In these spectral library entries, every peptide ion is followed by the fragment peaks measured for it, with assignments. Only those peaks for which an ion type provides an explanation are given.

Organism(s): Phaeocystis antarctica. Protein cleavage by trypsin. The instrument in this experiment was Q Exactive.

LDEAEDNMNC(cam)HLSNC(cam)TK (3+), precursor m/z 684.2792
147.113(0.500) [y1]
201.087(0.286) [EA internal]
201.123(0.748) [a2]
217.082(0.224) [DE-CO internal]
229.118(1.000) [b2]
245.076(0.549) [DE internal]
248.160(0.324) [y2]
316.113(0.299) [DEA internal]
408.189(0.219) [y3]
609.267(0.625) [y5]
689.783(0.244) [y11++]
722.349(0.627) [y6]
747.300(0.371) [y12++]
803.316(0.287) [y13-NH3++]
811.817(0.224) [y13++]
847.338(0.229) [y14++]
859.406(0.226) [y7]
1019.431(0.355) [y8]
1133.487(0.314) [y9]
Reliability: high

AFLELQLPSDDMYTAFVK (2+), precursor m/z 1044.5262
147.112(0.148) [y1]
191.117(0.152) [a2]
219.113(0.326) [b2]
225.123(0.062) [LE-H2O internal]
233.164(0.056) [FL-CO internal]
242.149(0.195) [LQ internal]
243.133(0.337) [LE internal]
261.160(0.138) [FL internal]
332.196(0.206) [b3]
356.219(0.062) [LEL internal]
390.203(0.124) [FLE internal]
415.147(0.222) [PSDD internal]
443.226(0.134) [b4-H2O]
461.239(0.340) [b4]
464.286(0.062) [y4]
484.278(0.057) [LELQ internal]
565.335(0.137) [y5]
574.323(0.138) [b5]
702.388(0.053) [b6]
709.252(0.130) [PSDDMY internal]
859.437(0.106) [y7]
1273.578(1.000) [y11]
1386.655(0.246) [y12]
1497.683(0.167) [y13-NH3]
Reliability: high

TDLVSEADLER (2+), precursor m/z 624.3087
169.097(0.025) [VS-H2O internal]
175.119(0.240) [y1]
185.164(0.174) [LV-CO internal]
187.106(0.026) [VS internal]
189.086(0.134) [a2]
201.123(0.055) [DL-CO internal]
213.159(0.052) [LV internal]
217.081(0.725) [b2]
229.118(0.083) [DL internal]
287.136(0.025) [y2-NH3]
302.170(0.082) [a3]
304.162(0.024) [y2]
330.165(0.503) [b3]
417.245(0.213) [y3]
532.269(0.058) [y4]
603.308(0.191) [y5]
732.349(0.106) [y6]
801.374(0.026) [y7-H2O]
819.381(1.000) [y7]
918.451(0.348) [y8]
Reliability: high

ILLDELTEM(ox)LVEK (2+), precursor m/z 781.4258
129.102(0.327) [y1-H2O]
130.086(0.132) [y1-NH3]
147.113(0.218) [y1]
199.180(1.000) [a2]
227.175(0.778) [b2]
258.145(0.132) [y2-H2O]
276.155(0.102) [y2]
358.161(0.240) [LDE internal]
471.244(0.138) [LLDE internal]
865.437(0.229) [y7]
978.523(0.184) [y8]
1107.563(0.150) [y9]
1158.589(0.145) [y10-CH4SO]
1222.587(0.234) [y10]
1271.671(0.144) [y11-CH4SO]
1335.677(0.249) [y11]
Reliability: high